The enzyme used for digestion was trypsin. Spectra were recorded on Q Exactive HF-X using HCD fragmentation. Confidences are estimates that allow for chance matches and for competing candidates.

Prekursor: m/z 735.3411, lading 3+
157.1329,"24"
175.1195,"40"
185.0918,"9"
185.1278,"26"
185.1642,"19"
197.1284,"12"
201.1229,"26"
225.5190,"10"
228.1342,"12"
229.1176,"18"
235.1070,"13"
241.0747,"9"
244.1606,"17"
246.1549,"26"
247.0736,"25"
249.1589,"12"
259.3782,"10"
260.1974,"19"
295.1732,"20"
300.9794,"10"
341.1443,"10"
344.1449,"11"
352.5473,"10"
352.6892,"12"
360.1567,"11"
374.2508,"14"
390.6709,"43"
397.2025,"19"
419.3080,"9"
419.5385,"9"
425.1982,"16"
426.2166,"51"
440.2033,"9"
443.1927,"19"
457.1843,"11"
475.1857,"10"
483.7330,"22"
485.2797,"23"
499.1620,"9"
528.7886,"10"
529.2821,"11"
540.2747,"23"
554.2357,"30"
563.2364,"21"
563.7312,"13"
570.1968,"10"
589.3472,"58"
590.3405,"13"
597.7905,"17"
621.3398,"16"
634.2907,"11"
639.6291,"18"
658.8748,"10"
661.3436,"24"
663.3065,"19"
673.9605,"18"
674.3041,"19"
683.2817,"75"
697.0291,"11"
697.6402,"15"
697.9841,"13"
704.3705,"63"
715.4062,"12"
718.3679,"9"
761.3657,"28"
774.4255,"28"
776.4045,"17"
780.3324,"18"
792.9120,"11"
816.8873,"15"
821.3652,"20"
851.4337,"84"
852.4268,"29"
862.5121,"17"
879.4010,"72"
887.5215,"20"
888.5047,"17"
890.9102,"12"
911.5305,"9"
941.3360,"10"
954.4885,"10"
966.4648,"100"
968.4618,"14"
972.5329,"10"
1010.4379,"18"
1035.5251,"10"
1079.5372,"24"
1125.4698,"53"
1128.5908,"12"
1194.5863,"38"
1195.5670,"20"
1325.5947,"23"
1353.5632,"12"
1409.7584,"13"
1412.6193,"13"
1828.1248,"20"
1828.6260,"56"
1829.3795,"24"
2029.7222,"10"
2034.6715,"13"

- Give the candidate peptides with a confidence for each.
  {"IACHEEPVMDLDFDSQKAR": "secure"}

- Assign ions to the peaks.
  - 966.4648: y8
- 851.4337: y7
- 683.2817: b6
- 879.4010: b8
- 704.3705: y6
- 589.3472: y5
- 1125.4698: b10
- 426.2166: y7++
- 390.6709: b7++
- 175.1195: y1
- 1194.5863: y10
- 554.2357: b5
- 761.3657: y13++
- 201.1229: int. DL-CO
- 185.1278: b2
- 246.1549: y2
- 247.0736: int. MD
- 157.1329: a2
- 1079.5372: y9
- 540.2747: y9++
- 1325.5947: y11
- 485.2797: y4-NH3
- 483.7330: y8++
- 563.2364: b10++
- 295.1732: y5++
- 397.2025: a4
- 443.1927: int. PVMD
- 663.3065: y11++
- 229.1176: int. DL
- 780.3324: b7
- 639.6291: y16+++
- 1010.4379: b9
- 597.7905: y10++
- 425.1982: b4
- 697.6402: y18+++
- 816.8873: y14-H2O++
- 374.2508: y3
- 352.6892: y6++
- 1353.5632: b12
- 197.1284: int. PV
- 360.1567: int. MDL
- 344.1449: int. DLD
- 475.1857: int. MDLD
- 241.0747: int. CH
- 440.2033: b8++
- 499.1620: int. CHEE